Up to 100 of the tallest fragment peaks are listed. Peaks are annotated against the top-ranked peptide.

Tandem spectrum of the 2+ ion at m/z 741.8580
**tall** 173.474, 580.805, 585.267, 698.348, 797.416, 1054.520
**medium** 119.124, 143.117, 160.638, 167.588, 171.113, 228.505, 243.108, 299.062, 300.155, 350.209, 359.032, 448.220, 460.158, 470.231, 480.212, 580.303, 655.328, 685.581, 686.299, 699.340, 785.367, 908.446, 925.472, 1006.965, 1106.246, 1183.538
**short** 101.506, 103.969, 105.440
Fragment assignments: 243.108 -> y2 +HS, 470.231 -> y4 +NL, 585.267 -> y5 +D, 698.348 -> y6 +L, 797.416 -> y7 +V, 925.472 -> y8 +Q, 1054.520 -> y9 +E, 171.113 -> b2 +VA, 300.155 -> b3 +E, 686.299 -> b6 +EEQ, 785.367 -> b7 +V, 908.446 -> y8-17, 143.117 -> a2
Proposed peptide: VAEEEQVLDNLHS
ID confidence: very high, 99%
Molecular formula: C62H99N17O25
Cleavages seen: 9 of 12
Protein: Reticulon-like protein (rtn1, B6JZ25)
Protein positions: 17-29
Protein's organism: Schizosaccharomyces japonicus
Termini: one end was not made by the enzyme
Residues whose order the peaks leave open: V1-A2, N10-L11, H12-S13

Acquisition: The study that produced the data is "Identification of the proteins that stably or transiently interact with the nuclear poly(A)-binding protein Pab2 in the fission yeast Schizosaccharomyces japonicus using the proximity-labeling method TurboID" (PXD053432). The sample was obtained from Schizosaccharomyces japonicus. The study asks which proteins stably or transiently associate with the nuclear poly(A)-binding protein Pab2 in fission yeast Schizosaccharomyces japonicus, as part of work on Pab2's role in centromeric heterochromatin. Biotinylated proteins from a strain expressing Pab2-TurboID were compared with those from the untagged parental strain. The sample: material: vegetative cells; genotype: parental strain (untagged); treatment: no bait (parental control); extract: streptavidin enrichment of biotinylated proteins. Cleaved with trypsin. Instrument used: Orbitrap Fusion. Fragmentation used: HCD.